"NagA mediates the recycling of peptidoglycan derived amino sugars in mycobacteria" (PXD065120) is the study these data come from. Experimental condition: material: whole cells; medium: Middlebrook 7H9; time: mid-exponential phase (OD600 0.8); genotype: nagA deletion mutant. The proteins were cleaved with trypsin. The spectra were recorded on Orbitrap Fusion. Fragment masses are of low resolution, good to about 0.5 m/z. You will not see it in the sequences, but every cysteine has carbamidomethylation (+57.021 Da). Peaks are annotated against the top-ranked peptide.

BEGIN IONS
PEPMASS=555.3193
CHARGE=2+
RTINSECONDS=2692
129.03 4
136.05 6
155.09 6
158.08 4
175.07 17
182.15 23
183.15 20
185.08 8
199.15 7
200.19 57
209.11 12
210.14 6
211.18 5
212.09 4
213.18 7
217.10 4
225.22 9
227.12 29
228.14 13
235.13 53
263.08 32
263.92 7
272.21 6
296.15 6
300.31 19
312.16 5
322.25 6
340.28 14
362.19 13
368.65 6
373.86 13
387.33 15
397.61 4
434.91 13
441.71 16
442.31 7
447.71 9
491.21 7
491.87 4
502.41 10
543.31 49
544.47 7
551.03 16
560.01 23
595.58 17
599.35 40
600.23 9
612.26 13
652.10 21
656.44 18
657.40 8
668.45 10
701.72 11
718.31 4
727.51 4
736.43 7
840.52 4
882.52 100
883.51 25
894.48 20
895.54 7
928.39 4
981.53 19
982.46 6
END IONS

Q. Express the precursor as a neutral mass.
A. Using (m/z − 1.00728) × 2, the mass is 1108.624 Da.

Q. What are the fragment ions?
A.
- 175.07: y1+ +R
- 543.31: y5+
- 272.21: y5++
- 656.44: y6+ +I
- 882.52: y8+ +PE
- 441.71: y8++
- 981.53: y9+ +V
- 491.21: y9++
- 228.14: b2+ +QV
- 158.08: y1-NH3+
- 200.19: a2+
- 544.47: y5+ iso1
- 657.40: y6+ iso1
- 883.51: y8+ iso1
- 982.46: y9+ iso1

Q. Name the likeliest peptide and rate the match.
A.
  QVPEIPVATR (0.99)